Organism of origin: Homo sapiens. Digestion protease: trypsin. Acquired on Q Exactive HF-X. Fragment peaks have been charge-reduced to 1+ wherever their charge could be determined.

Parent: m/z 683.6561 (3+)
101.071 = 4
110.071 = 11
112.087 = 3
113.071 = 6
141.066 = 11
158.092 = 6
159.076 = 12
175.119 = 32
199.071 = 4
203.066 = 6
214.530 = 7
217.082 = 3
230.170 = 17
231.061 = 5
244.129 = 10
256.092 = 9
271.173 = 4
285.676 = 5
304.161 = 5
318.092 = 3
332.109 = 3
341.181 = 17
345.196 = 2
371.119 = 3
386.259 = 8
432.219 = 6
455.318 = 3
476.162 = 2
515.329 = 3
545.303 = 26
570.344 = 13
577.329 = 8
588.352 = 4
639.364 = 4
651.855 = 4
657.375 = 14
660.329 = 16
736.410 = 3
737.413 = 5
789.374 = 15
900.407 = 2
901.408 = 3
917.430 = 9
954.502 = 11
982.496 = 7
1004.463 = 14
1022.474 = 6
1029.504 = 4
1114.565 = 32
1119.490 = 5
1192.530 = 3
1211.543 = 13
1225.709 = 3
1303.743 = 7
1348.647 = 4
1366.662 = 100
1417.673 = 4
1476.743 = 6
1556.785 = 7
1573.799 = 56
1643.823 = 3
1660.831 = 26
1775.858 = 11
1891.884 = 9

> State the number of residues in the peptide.
16 residues long.

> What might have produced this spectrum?
- GTDDSPK[TMT6plex]DSQEDLQER, very high

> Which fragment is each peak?
101.071 (immonium Q) | 112.087 (immonium R-NH3) | 141.066 (b2-H2O+) | 158.092 (y1-NH3+) | 159.076 (b2+) | 175.119 (y1+) | 199.071 (int TD-H2O) | 203.066 (int DS) | 217.082 (int TD) | 230.170 (whole tag) | 231.061 (int DD) | 256.092 (b3-H2O+) | 304.161 (y2+) | 318.092 (int DDS) | 332.109 (int TDD) | 371.119 (b4-H2O+) | 432.219 (y3+) | 455.318 (int PK[TMT6plex]) | 476.162 (b5+) | 545.303 (y4+) | 570.344 (int PK[TMT6plex]D) | 657.375 (int DSPK[TMT6plex]) | 660.329 (y5+) | 789.374 (y6+) | 900.407 (y7-NH3+) | 917.430 (y7+) | 1004.463 (y8+) | 1119.490 (y9+) | 1476.743 (y10+) | 1556.785 (y11-NH3+) | 1573.799 (y11+) | 1660.831 (y12+) | 1775.858 (y13+)